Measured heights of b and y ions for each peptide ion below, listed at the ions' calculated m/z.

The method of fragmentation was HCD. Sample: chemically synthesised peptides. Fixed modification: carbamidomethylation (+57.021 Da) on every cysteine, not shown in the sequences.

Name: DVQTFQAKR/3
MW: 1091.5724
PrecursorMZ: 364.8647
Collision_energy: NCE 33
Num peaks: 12
175.12 87 y1
187.63 2 y3(2+)
215.10 11 b2
251.66 3 y4(2+)
303.21 23 y2
325.19 20 y5(2+)
374.25 88 y3
375.72 12 y6(2+)
439.75 2 y7(2+)
502.31 100 y4
649.38 75 y5
750.43 23 y6

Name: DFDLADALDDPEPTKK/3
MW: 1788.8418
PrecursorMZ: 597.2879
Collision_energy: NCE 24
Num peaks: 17
147.11 2 y1
263.10 18 b2
350.21 3 y6(2+)
378.13 18 b3
473.31 3 y4
491.21 3 b4
521.77 1 y9(2+)
557.29 5 y10(2+)
562.25 2 b5
614.81 13 y11(2+)
650.33 41 y12(2+)
699.40 11 y6
706.87 28 y13(2+)
764.38 100 y14(2+)
814.43 3 y7
929.46 4 y8
1042.54 2 y9

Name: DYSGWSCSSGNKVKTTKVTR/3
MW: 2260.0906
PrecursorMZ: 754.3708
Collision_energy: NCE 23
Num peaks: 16
175.12 3 y1
279.10 18 b2
366.13 9 b3
417.26 4 y7(2+)
423.15 4 b4
609.23 10 b5
659.89 5 y12(2+)
696.26 4 b6
703.41 15 y13(2+)
705.43 5 y6
783.43 28 y14(2+)
826.94 100 y15(2+)
833.52 3 y7
919.98 24 y16(2+)
948.49 39 y17(2+)
992.01 63 y18(2+)

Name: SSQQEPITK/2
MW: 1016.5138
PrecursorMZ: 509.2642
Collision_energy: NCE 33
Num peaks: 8
147.11 43 y1
175.07 31 b2
248.16 58 y2
361.24 9 y3
458.30 100 y4
587.34 33 y5
715.40 68 y6
843.46 23 y7

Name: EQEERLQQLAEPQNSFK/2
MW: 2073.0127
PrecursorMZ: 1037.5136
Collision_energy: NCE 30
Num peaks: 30
147.11 12 y1
258.11 2 b2
294.18 19 y2
381.21 19 y3
495.26 23 y4
521.25 1 b8(2+)
577.79 1 b9(2+)
623.31 3 y5
672.29 5 b5
677.83 1 b11(2+)
720.37 100 y6
779.92 6 y13(2+)
785.38 5 b6
844.44 9 y14(2+)
849.41 13 y7
908.96 3 y15(2+)
913.44 11 b7
920.45 12 y8
964.46 3 b16(2+)
972.99 4 y16(2+)
1033.53 6 y9
1041.50 12 b8
1154.58 15 b9
1161.59 3 y10
1225.62 25 b10
1289.65 1 y11
1354.66 83 b11
1402.73 1 y12
1579.77 6 b13
1693.81 3 b14

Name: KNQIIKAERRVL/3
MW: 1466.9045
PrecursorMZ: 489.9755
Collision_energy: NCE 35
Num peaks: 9
243.15 2 b2
272.19 4 y4(2+)
387.27 1 y3
436.28 3 y7(2+)
492.82 10 y8(2+)
543.37 5 y4
549.36 15 y9(2+)
613.39 36 y10(2+)
670.41 100 y11(2+)

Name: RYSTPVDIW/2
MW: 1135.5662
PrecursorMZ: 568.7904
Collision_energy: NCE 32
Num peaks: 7
205.10 23 y1
303.16 2 b5(2+)
318.18 3 y2
508.25 13 b4
704.37 7 b6
819.40 100 b7
932.48 21 b8

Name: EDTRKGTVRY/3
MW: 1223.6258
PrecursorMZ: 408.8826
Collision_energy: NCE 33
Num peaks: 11
182.08 10 y1
269.65 5 y4(2+)
338.18 23 y2
437.25 50 y3
440.26 16 y7(2+)
490.79 100 y8(2+)
522.28 19 b9(2+)
538.30 40 y4
548.30 60 y9(2+)
595.32 75 y5
723.41 12 y6

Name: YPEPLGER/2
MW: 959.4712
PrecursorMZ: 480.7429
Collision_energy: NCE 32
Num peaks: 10
175.12 5 y1
261.12 11 b2
286.16 15 y5(2+)
361.18 9 y3
399.21 18 y7(2+)
474.27 6 y4
487.22 3 b4
571.32 100 y5
700.36 24 y6
797.42 20 y7